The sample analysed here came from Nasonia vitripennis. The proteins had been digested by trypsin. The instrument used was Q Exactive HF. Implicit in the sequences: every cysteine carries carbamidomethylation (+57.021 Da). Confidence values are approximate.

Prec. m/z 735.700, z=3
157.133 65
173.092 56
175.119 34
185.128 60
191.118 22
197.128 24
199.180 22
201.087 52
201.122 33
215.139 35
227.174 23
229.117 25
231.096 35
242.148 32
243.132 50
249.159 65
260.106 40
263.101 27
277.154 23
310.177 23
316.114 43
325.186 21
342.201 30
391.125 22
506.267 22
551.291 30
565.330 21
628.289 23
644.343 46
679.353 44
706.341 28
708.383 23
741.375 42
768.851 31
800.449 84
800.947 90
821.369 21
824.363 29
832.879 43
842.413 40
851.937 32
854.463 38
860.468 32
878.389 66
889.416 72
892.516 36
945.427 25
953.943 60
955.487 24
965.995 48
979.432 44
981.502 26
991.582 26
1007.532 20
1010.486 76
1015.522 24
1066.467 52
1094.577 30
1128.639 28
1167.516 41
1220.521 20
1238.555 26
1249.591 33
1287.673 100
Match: AEDAAGLLLLATSTGDAEMVEK
Assignment confidence: 0.99
Lower-ranked matches: none close
Mods: none
Theoretical neutral mass: 2204.0882 Da
Cleavages seen: 13 of 21
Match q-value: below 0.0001
Measured neutral mass: 2204.078 Da
Stretches of unproven order: A1-E2, A4-L7, A17-E18, M19-K22
What each peak is: [(878.389, "y8"), (173.092, "a2"), (201.087, "b2"), (1066.467, "y10"), (979.432, "y9"), (316.114, "b3"), (741.375, "b8"), (1167.516, "y11"), (854.463, "b9"), (242.148, "int(AGL)"), (706.341, "y6"), (1238.555, "y12"), (628.289, "b7"), (506.267, "y4"), (821.369, "y7")]